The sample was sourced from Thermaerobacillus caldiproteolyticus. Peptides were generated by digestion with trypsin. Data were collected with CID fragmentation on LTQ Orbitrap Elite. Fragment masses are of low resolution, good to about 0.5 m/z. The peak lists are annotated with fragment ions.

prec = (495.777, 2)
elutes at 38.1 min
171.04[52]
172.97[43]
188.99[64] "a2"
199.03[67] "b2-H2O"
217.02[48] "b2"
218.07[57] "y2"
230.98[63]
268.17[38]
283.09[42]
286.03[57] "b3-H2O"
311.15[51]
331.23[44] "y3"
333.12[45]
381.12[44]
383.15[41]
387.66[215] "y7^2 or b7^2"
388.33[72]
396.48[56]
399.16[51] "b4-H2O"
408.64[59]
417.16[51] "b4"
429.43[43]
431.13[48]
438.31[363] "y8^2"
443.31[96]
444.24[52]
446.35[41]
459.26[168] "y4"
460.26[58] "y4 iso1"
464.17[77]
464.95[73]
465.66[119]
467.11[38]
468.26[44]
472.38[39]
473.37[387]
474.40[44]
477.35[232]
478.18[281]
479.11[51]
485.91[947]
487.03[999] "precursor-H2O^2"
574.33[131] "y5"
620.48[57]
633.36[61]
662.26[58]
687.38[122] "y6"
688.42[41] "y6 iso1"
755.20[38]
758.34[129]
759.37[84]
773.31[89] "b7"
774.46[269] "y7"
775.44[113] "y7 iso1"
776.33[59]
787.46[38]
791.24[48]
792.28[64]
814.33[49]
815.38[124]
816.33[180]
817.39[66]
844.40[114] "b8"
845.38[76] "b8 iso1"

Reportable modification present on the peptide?
No, nothing to report.

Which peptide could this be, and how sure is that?
DTSLDKLAK
Assignment confidence: 99%

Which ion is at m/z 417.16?
m/z 417.16 = b4; the first 4 residues (DTSL), charge 1+.

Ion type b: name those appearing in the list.
b2, b4, b7 and b8.

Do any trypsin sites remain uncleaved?
Yes; the enzyme missed 1, after K6.